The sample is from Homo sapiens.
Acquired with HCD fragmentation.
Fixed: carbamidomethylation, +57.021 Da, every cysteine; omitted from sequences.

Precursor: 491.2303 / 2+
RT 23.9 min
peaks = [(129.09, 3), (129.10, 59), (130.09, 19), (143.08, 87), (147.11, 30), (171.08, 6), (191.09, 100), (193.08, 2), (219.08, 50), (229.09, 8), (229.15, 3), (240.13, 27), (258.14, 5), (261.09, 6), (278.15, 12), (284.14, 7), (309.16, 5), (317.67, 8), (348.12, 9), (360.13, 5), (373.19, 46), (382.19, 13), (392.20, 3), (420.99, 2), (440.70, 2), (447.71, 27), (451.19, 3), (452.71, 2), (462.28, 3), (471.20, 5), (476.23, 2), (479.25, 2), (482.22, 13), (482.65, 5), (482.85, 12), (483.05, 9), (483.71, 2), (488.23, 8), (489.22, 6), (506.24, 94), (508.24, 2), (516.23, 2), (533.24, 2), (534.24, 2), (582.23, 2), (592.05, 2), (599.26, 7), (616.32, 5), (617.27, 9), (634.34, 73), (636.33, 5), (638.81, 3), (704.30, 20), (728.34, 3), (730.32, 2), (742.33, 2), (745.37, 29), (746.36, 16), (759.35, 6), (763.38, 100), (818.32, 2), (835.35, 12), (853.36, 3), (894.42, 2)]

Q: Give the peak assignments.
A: {"y1 +K": 147.11, "y2 +M": 278.15, "y3 +N": 392.20, "y5 +GG": 506.24, "y6 +K": 634.34, "y6++": 317.67, "y7 +E": 763.38, "y7++": 382.19, "y8 +M": 894.42, "y8++": 447.71, "b2 +SM": 219.08, "b3 +E": 348.12, "b5 +KG": 533.24, "b7 +GN": 704.30, "b8 +M": 835.35, "y1-H2O": 129.10, "y1-NH3": 130.09, "y5-NH3": 489.22, "y6-NH3++": 309.16, "y7-H2O": 745.37, "y7-H2O++": 373.19, "b8-NH3": 818.32, "a2": 191.09, "p-H2O++": 482.22, "int GGN": 229.09, "int EK-H2O": 240.13, "int EK": 258.14, "int ME": 261.09, "int GGNM": 360.13}

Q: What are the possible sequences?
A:
* SMEKGGNMK	very strong

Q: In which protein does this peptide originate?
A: Creatine kinase S-type, mitochondrial (CKMT2, P17540), residues 273 to 281; number of other genes with the same peptide: 2.